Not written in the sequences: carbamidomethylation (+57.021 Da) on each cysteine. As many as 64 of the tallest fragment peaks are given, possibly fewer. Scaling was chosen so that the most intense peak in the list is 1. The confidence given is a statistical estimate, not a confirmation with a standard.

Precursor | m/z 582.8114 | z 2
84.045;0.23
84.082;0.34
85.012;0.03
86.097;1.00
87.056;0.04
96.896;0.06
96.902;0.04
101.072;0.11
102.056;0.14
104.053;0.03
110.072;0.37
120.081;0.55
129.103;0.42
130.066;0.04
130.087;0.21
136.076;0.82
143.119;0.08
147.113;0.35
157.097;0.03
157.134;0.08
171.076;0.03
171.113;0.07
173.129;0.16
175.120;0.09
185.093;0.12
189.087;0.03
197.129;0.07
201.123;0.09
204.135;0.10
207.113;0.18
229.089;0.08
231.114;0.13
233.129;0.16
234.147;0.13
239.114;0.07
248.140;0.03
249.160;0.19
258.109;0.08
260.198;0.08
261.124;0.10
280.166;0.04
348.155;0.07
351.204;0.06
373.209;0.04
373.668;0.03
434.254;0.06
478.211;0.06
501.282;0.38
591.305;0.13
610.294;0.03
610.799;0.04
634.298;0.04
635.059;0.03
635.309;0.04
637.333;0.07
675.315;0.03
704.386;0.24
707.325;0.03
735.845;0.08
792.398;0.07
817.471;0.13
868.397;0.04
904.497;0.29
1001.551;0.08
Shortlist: {"YPSIIIDQ(+0.98)SK": "secure, 98%"}
Error: +0.7 ppm
Bonds covered: 8 of 9
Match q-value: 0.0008
Source protein: UDP-glucuronosyltransferase 2A3 (Ugt2a3, Q8BWQ1)
Residues the ladder does not order: D7-Q8
Assignments:
84.082  Imm-K-NH3
86.097  Imm-L/I
129.103  y(1)-H2O
130.087  y(1)-NH3
136.076  Imm-Y
147.113  y(1)
157.097  int(PS-CO)
173.129  int(SI-CO)
185.093  int(PS)
201.123  int(SI)
233.129  a(2)
234.147  y(2)
261.124  b(2)
348.155  b(3)
478.211  y(4)
501.282  y(9) 2+
591.305  y(5)
704.386  y(6)
817.471  y(7)
904.497  y(8)
1001.551  y(9)

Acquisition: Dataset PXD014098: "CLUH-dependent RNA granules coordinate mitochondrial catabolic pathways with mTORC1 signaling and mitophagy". Species sampled: Mus musculus. The study asks how the mRNA-binding protein CLUH organises mitochondrial metabolism in liver cells in response to nutrients. Label-free proteomics compared primary hepatocytes from liver-specific Cluh knockout mice and wild-type littermates, under basal glucose-rich medium and after 2 h of HBSS starvation. The peptides come from proteins digested with trypsin. Measured on Q Exactive (HCD).